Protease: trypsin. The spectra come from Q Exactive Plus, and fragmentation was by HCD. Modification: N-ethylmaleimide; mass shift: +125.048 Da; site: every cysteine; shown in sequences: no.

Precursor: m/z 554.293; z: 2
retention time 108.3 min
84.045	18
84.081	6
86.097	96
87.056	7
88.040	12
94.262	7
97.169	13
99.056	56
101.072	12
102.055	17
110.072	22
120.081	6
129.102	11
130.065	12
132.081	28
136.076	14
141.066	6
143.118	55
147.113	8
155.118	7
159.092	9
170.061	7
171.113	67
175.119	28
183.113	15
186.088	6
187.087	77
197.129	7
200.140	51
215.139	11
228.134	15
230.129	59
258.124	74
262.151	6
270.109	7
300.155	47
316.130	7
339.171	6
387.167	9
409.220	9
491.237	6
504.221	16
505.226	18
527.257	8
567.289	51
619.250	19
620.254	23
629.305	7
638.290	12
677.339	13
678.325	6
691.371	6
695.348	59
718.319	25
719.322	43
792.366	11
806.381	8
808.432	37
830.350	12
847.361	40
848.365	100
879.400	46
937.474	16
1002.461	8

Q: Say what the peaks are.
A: 84.05 is Imm-E-H2O, 86.10 is Imm-L/I, 101.07 is Imm-Q, 102.06 is Imm-E, 120.08 is Imm-F, 143.12 is a2, 171.11 is b2, 175.12 is y1, 262.15 is y2, 300.16 is b3, 339.17 is y6-H2O++, 409.22 is y3, 567.29 is y5, 677.34 is y6-H2O, 678.33 is y6-NH3, 695.35 is y6, 808.43 is y7, 937.47 is y8

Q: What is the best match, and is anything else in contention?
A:
1. GLEIQGTFSR - 99%

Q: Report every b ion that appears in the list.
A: b2 and b3.

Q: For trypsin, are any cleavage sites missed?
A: No missed sites.